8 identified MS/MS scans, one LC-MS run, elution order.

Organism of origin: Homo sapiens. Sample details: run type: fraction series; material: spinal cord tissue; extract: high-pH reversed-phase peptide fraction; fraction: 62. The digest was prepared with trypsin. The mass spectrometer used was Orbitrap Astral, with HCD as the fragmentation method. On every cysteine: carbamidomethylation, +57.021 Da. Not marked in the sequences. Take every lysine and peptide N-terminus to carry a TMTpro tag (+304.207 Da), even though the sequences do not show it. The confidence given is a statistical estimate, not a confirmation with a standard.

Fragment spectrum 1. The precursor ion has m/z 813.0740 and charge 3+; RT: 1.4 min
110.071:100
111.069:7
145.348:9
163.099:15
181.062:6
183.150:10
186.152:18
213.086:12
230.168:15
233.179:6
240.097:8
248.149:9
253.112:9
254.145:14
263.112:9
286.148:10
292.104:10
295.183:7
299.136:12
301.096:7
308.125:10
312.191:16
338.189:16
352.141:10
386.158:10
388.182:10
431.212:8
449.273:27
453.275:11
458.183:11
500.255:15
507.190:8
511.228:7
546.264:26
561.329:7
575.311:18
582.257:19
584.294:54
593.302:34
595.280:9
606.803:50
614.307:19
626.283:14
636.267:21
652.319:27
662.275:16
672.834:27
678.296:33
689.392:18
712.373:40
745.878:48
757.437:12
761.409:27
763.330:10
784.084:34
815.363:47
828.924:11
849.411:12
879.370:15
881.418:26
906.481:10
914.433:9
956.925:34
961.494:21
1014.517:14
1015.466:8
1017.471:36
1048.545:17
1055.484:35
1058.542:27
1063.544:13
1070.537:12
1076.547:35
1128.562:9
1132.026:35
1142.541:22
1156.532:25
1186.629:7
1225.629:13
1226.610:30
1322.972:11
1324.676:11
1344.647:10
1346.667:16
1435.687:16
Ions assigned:
m/z 678.296: y7
m/z 815.363: y8 +H
m/z 914.433: y9 +V
m/z 1015.466: y10 +T
m/z 1128.562: y11 +I
m/z 1225.629: y12 +P
m/z 561.329: b2 +QQ
m/z 689.392: b3 +Q
m/z 961.494: b6 +QSG
m/z 606.803: b8^2+ +NH
m/z 286.148: y3-NH3
m/z 500.255: y6-H2O
m/z 1344.647: y13-H2O
m/z 672.834: y13-H2O^2+
m/z 312.191: int PIT
m/z 110.071: Imm-H
Proposed peptide: QQQQSGNHPITVHCSAGAGR, probability 90%
PTMs: only the fixed ones | Formula: C93[13C]7H162N34[15N]2O33S | Residues whose order the peaks leave open: Q1-Q2, Q4-G6, N7-H8, C14-R20

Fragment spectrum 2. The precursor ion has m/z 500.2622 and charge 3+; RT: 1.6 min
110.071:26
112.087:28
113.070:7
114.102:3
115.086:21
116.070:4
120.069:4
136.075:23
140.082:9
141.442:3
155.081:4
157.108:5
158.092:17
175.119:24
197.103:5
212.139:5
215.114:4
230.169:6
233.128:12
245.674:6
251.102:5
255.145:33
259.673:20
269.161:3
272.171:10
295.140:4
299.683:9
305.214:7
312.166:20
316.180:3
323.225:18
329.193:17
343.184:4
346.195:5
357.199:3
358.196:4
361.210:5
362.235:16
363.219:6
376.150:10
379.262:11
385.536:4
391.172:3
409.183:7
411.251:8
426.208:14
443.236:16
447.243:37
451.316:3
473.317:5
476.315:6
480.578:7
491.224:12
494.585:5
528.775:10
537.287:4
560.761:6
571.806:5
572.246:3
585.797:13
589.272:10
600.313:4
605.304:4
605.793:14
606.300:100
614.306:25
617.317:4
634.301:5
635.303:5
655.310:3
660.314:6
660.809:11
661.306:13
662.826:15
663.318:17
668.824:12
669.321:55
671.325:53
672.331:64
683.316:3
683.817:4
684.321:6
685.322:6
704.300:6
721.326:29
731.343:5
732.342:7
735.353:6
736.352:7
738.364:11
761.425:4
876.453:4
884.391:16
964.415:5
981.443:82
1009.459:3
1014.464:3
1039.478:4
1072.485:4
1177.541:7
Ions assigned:
m/z 175.119: y1 +R
m/z 272.171: y2 +P
m/z 329.193: y3 +G
m/z 443.236: y4 +N
m/z 606.300: y5 +Y
m/z 721.326: y6 +D
m/z 884.391: y7 +Y
m/z 981.443: y8 +P
m/z 491.224: y8^2+
m/z 362.235: b1 +G
m/z 259.673: b2^2+ +R
m/z 447.243: b5^2+ +PYD
m/z 528.775: b6^2+ +Y
m/z 585.797: b7^2+ +N
m/z 614.306: b8^2+ +G
m/z 157.108: y1-H2O
m/z 158.092: y1-NH3
m/z 255.145: y2-NH3
m/z 312.166: y3-NH3
m/z 426.208: y4-NH3
m/z 589.272: y5-NH3
m/z 295.140: y5-NH3^2+
m/z 704.300: y6-NH3
m/z 964.415: y8-NH3
m/z 560.761: y9-NH3^2+
m/z 299.683: b3-NH3^2+
m/z 761.425: b4-NH3
m/z 876.453: b5-NH3
m/z 605.304: b8-H2O^2+
m/z 605.793: b8-NH3^2+
m/z 494.585: precursor-NH3^3+
m/z 155.081: int GP
m/z 376.150: int PYD
m/z 112.087: Imm-R-NH3
m/z 136.075: Imm-Y
m/z 305.214: whole tag
Proposed peptide: GRPYDYNGPR, probability 99%
PTMs: only the fixed ones | Formula: C60[13C]7H100N18[15N]2O19 | Residues whose order the peaks leave open: none

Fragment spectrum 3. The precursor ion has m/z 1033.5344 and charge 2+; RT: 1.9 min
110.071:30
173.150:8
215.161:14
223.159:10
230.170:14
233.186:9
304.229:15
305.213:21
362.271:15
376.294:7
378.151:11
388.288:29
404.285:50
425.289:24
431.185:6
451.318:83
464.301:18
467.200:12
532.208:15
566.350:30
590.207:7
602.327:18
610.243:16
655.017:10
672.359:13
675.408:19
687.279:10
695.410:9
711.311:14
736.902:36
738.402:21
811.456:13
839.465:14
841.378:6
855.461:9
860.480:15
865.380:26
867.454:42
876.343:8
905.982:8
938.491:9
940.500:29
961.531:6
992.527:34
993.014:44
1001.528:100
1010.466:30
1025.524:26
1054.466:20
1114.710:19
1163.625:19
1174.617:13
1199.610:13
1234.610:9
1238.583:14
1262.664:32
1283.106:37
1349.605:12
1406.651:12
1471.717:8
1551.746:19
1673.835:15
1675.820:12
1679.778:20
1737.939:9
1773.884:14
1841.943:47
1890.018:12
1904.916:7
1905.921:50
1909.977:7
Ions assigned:
m/z 451.318: y1 +K
m/z 566.350: y2 +D
m/z 811.456: y5 +ASS
m/z 940.500: y6 +E
m/z 1199.610: y9 +AST
m/z 404.285: b1 +V
m/z 867.454: b5
m/z 938.491: b6 +A
m/z 1025.524: b7 +S
m/z 961.531: b7-CH4SO
m/z 1238.583: b9-NH3
m/z 1262.664: b10-CH4SO
m/z 1551.746: b13-CH4SO
m/z 376.294: a1
m/z 839.465: a5
m/z 305.213: whole tag
Proposed peptide: VTM(+15.99)SQASTEASSDK, probability 99%
PTMs: oxidation on M3 | Formula: C72[13C]14H146N18[15N]4O33S | Residues whose order the peaks leave open: T2-Q5, A10-S12

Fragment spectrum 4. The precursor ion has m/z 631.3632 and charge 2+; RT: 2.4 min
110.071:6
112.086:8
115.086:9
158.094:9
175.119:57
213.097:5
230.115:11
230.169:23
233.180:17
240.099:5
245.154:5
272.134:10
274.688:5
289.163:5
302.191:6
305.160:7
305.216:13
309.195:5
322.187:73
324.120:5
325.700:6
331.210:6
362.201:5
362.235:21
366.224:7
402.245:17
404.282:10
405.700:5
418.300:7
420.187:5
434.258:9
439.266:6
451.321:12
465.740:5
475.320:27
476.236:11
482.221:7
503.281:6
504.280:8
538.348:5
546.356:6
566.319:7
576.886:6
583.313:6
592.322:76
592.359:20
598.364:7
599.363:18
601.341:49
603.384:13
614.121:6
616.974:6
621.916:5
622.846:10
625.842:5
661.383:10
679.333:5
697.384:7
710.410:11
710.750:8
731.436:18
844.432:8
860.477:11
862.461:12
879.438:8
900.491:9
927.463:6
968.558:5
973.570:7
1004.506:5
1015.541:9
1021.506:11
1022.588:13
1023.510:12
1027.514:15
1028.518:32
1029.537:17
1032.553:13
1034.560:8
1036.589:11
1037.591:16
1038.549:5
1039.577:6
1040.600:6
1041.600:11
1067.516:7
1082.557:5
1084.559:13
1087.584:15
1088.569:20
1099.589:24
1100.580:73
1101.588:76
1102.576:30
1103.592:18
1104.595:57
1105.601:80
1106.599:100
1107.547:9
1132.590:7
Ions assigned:
m/z 175.119: y1 +R
m/z 289.163: y2 +N
m/z 402.245: y3 +L
m/z 900.491: y7
m/z 362.235: b1 +G
m/z 475.320: b2 +L
m/z 603.384: b3 +Q
m/z 731.436: b4 +Q
m/z 860.477: b5 +E
m/z 973.570: b6 +L
m/z 158.094: y1-NH3
m/z 272.134: y2-NH3
m/z 622.846: precursor-NH3^2+
m/z 112.086: Imm-R-NH3
m/z 305.216: whole tag
Proposed peptide: GLQQELNR, probability 90%
PTMs: only the fixed ones | Formula: C47[13C]7H93N15[15N]2O17 | Residues whose order the peaks leave open: none

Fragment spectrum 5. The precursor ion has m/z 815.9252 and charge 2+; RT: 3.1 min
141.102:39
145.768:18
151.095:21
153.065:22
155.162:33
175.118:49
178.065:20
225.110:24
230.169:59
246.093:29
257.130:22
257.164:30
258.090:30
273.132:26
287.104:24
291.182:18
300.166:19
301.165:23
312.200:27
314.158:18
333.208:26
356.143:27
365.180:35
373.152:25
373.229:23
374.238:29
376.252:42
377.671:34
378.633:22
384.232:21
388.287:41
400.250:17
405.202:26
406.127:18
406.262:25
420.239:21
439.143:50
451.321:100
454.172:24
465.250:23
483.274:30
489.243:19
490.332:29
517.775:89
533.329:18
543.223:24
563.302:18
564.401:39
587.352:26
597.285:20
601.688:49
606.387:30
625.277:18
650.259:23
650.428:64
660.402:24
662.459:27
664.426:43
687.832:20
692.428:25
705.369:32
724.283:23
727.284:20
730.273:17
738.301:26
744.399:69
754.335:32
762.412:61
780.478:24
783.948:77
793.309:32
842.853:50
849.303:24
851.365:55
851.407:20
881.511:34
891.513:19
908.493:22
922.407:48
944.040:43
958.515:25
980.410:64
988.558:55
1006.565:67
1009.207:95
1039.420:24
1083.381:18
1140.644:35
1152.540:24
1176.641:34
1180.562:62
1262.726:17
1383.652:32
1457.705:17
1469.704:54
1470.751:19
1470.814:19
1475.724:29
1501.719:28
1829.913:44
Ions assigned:
m/z 451.321: y1 +K
m/z 564.401: y2 +L
m/z 780.478: y4 +ES
m/z 1006.565: y6 +PE
m/z 465.250: b1 +C
m/z 625.277: b2 +C
m/z 851.365: b4 +PE
m/z 980.410: b5 +E
m/z 891.513: y5-H2O
m/z 988.558: y6-H2O
m/z 597.285: a2
Proposed peptide: CCPEESLK, probability 90%
PTMs: only the fixed ones | Formula: C56[13C]14H117N13[15N]4O22S2 | Residues whose order the peaks leave open: P3-E4

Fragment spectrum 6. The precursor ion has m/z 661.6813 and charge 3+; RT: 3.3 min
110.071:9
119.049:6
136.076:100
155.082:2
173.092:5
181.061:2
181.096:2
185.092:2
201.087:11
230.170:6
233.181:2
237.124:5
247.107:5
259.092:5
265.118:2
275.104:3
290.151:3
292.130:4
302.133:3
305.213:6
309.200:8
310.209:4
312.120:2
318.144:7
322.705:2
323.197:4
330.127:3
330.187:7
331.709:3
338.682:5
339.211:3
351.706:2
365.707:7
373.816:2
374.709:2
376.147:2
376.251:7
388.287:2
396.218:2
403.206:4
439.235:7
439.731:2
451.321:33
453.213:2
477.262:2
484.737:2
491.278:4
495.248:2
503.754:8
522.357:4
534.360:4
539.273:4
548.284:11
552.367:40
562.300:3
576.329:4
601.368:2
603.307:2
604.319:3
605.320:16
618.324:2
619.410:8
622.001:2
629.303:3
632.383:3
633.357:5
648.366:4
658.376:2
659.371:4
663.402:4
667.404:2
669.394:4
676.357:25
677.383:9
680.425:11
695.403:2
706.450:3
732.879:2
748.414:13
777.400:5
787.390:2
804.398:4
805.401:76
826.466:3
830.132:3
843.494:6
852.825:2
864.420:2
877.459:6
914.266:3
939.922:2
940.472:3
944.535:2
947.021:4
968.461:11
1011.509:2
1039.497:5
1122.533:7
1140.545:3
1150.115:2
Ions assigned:
m/z 451.321: y1 +K
m/z 552.367: y2 +T
m/z 680.425: y3 +Q
m/z 843.494: y4 +Y
m/z 944.535: y5 +T
m/z 804.398: y12^2+
m/z 376.251: b1 +A
m/z 491.278: b2 +D
m/z 605.320: b4 +GG
m/z 676.357: b5 +A
m/z 805.401: b6 +E
m/z 968.461: b7 +Y
m/z 1039.497: b8 +A
m/z 1140.545: b9 +T
m/z 534.360: y2-H2O
m/z 663.402: y3-NH3
m/z 331.709: y3-H2O^2+
m/z 826.466: y4-NH3
m/z 787.390: b6-H2O
m/z 1122.533: b9-H2O
m/z 648.366: a5
m/z 777.400: a6
m/z 940.472: a7
m/z 1011.509: a8
m/z 155.082: int AT-H2O
m/z 173.092: int AT
m/z 201.087: int AE
m/z 237.124: int TY-CO
m/z 247.107: int TY-H2O
m/z 265.118: int TY
m/z 292.130: int YQ
m/z 136.076: Imm-Y
m/z 305.213: whole tag
Proposed peptide: ADGGAEYATYQTK, probability 99%
PTMs: only the fixed ones | Formula: C75[13C]14H137N17[15N]4O29 | Residues whose order the peaks leave open: none

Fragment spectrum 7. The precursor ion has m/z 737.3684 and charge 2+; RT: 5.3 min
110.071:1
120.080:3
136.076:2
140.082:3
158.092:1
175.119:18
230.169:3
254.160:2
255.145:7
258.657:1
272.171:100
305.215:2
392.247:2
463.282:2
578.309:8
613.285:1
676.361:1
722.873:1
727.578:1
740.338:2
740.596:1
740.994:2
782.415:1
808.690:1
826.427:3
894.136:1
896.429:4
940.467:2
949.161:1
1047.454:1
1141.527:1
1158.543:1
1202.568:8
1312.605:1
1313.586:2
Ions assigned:
m/z 175.119: y1 +R
m/z 272.171: y2 +P
m/z 896.429: y7
m/z 392.247: b1 +S
m/z 463.282: b2 +A
m/z 578.309: b3 +D
m/z 826.427: b5 +FT
m/z 940.467: b6 +N
m/z 1202.568: b8 +FD
m/z 158.092: y1-NH3
m/z 254.160: y2-H2O
m/z 255.145: y2-NH3
m/z 120.080: Imm-F
m/z 305.215: whole tag
Proposed peptide: SADFTNFDPR, probability 99%
PTMs: only the fixed ones | Formula: C59[13C]7H97N15[15N]2O21 | Residues whose order the peaks leave open: F4-T5, F7-D8

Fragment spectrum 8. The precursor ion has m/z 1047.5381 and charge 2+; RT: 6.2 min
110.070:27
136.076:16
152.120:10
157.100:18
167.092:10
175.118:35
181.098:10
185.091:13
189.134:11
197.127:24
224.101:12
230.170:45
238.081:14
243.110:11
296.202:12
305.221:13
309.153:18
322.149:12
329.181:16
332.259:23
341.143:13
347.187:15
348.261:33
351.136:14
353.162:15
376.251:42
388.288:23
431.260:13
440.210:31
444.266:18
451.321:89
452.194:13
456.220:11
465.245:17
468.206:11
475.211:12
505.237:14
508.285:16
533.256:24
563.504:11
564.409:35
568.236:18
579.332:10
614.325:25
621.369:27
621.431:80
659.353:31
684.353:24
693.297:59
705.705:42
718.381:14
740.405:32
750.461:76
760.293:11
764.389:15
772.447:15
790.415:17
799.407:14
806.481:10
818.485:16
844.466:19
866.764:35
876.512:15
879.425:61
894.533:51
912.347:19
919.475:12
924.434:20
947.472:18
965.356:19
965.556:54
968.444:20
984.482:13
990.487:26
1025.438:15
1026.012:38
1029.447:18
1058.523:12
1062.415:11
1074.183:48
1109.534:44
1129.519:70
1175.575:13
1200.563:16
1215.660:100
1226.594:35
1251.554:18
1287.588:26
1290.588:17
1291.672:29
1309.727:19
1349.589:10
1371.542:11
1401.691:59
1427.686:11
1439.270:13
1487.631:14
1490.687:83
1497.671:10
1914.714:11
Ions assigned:
m/z 451.321: y1 +K
m/z 564.409: y2 +L
m/z 621.431: y3 +G
m/z 750.461: y4 +E
m/z 894.533: y6 +SG
m/z 965.556: y7 +A
m/z 1215.660: y9 +SY
m/z 376.251: b1 +A
m/z 764.389: b4 +CLD
m/z 879.425: b5 +D
m/z 1129.519: b7 +SY
m/z 1200.563: b8 +A
m/z 1287.588: b9 +S
m/z 876.512: y6-H2O
m/z 1427.686: y11-H2O
m/z 348.261: a1
m/z 508.285: a2
m/z 621.369: a3
m/z 136.076: Imm-Y
Proposed peptide: ACLDDSYASGEGLK, probability 99%
PTMs: only the fixed ones | Formula: C77[13C]14H146N18[15N]4O31S | Residues whose order the peaks leave open: C2-D4, S6-Y7